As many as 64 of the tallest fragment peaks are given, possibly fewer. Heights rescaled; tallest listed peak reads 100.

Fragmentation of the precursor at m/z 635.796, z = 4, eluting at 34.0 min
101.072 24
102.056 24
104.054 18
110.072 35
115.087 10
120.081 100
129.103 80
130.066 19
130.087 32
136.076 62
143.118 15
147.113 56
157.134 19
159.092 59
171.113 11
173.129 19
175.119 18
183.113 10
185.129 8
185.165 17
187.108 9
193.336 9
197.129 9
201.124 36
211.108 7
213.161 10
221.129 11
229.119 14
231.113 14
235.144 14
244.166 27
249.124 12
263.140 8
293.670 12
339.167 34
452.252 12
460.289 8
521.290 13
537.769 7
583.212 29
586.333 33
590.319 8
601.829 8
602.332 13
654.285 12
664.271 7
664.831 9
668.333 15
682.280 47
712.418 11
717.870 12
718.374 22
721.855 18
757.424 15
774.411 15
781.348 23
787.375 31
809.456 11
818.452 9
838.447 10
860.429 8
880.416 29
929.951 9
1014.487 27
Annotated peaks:
104.054 immonium M
110.072 immonium H
129.103 y1-H2O
130.087 y1-NH3
136.076 immonium Y
147.113 y1
159.092 immonium W
521.290 y4
583.212 b6
654.285 a7
664.271 b7-H2O
664.831 y10²⁺
682.280 b7
721.855 y11²⁺
781.348 b8
787.375 y12²⁺
880.416 y13²⁺
929.951 y14²⁺
1014.487 y8
Putative IDs:
* HGTDDGVVWMNWKGSWYSMRK - 90%
Formula: C114H162N32O31S2; Calculated monoisotopic mass: 2539.1525 Da; Intensity explained: 45%; Source protein: Fibrinogen beta chain (FGB, P02675); Taxon: Homo sapiens; Neutral mass: 2539.155 Da; Residues the ladder does not order: H1-G6, W12-K13, G14-Y17, S18-R20

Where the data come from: The analysed material came from Homo sapiens. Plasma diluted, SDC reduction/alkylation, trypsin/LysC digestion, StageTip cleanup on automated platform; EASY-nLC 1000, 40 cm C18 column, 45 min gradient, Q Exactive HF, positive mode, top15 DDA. Recorded for this sample: material: blood plasma; clinical group: obesity; extract: undepleted plasma digest. Protease used: trypsin. MS2 fragmentation method: HCD.